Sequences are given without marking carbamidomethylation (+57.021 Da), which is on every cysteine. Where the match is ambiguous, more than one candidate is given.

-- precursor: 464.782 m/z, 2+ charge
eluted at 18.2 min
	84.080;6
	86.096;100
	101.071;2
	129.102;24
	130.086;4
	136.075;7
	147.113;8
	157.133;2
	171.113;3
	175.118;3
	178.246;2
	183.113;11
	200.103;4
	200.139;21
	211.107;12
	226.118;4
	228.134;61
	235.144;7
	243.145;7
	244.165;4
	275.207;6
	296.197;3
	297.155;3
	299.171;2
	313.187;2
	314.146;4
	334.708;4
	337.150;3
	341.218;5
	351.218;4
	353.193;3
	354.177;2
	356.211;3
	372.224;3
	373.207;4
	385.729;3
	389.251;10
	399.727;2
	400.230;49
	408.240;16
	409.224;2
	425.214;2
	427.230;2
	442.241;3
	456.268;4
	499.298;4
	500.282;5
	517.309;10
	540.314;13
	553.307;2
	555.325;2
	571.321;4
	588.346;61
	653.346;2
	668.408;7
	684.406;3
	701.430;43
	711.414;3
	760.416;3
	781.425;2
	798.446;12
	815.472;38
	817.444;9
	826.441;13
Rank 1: INIAQNKK (99%)
Modifications: none
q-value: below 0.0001
Precursor neutral mass: 927.549 Da
Order not fixed by the main ion series: none
Ions assigned:
	84.080;6 = immonium K-NH3
	86.096;100 = immonium L/I
	101.071;2 = immonium Q
	129.102;24 = y1-H2O
	130.086;4 = y1-NH3
	136.075;7 = unknown
	147.113;8 = y1
	157.133;2 = unknown
	171.113;3 = unknown
	175.118;3 = unknown
	178.246;2 = unknown
	183.113;11 = unknown
	200.103;4 = internal AQ
	200.139;21 = a2
	211.107;12 = b2-NH3
	226.118;4 = unknown
	228.134;61 = b2
	235.144;7 = unknown
	243.145;7 = internal NK
	244.165;4 = unknown
	275.207;6 = y2
	296.197;3 = unknown
	297.155;3 = unknown
	299.171;2 = internal NIA
	313.187;2 = internal IAQ
	314.146;4 = internal AQN
	334.708;4 = unknown
	337.150;3 = unknown
	341.218;5 = b3
	351.218;4 = y6^2+
	353.193;3 = unknown
	354.177;2 = unknown
	356.211;3 = unknown
	372.224;3 = y3-NH3
	373.207;4 = unknown
	385.729;3 = unknown
	389.251;10 = y3
	399.727;2 = y7-NH3^2+
	400.230;49 = unknown
	408.240;16 = y7^2+
	409.224;2 = unknown
	425.214;2 = unknown
	427.230;2 = internal NIAQ
	442.241;3 = internal AQNK
	456.268;4 = p-NH3^2+
	499.298;4 = y4-H2O
	500.282;5 = y4-NH3
	517.309;10 = y4
	540.314;13 = b5
	553.307;2 = unknown
	555.325;2 = unknown
	571.321;4 = y5-NH3
	588.346;61 = y5
	653.346;2 = unknown
	668.408;7 = unknown
	684.406;3 = y6-NH3
	701.430;43 = y6
	711.414;3 = unknown
	760.416;3 = unknown
	781.425;2 = unknown
	798.446;12 = y7-NH3
	815.472;38 = y7
	817.444;9 = unknown
	826.441;13 = unknown

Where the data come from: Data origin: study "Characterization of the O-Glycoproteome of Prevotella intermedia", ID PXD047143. The sample comes from Prevotella intermedia ATCC 25611 = DSM 20706. The sample: strain: ATCC 25611. Enzyme used for proteolysis: trypsin. The mass spectrometer used for acquisition was Orbitrap Fusion Lumos.